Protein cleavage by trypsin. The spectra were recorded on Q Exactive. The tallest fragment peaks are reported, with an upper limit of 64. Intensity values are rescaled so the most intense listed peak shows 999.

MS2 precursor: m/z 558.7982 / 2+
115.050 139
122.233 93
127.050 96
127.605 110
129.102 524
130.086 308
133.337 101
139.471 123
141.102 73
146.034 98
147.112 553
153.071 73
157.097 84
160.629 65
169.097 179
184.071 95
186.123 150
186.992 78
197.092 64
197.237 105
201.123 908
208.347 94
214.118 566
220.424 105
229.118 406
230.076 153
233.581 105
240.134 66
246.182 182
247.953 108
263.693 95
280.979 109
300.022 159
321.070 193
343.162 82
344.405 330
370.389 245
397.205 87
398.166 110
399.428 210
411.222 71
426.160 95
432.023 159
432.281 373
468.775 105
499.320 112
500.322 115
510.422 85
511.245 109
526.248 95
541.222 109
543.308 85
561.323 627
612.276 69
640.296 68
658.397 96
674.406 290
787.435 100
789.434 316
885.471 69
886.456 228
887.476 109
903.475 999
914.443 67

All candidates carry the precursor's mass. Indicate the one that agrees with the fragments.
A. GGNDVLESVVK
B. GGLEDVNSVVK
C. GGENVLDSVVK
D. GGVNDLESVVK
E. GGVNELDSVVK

D
The matched b and y ions number 6 for A, 4 for B, 4 for C, 9 for D and 7 for E.

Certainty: 0.99
Peak assignments:
b2: 115.050
y1-H2O: 129.102
y1-NH3: 130.086
y1: 147.112
internal GV: 157.097
a3: 186.123
internal DL-CO: 201.123
b3: 214.118
internal DL: 229.118
internal ND: 230.076
y2: 246.182
internal NDL: 343.162
b5-NH3: 426.160
y4: 432.281
y5-H2O: 543.308
y5: 561.323
y6: 674.406
y7: 789.434
y8-H2O: 885.471
y8-NH3: 886.456
y8: 903.475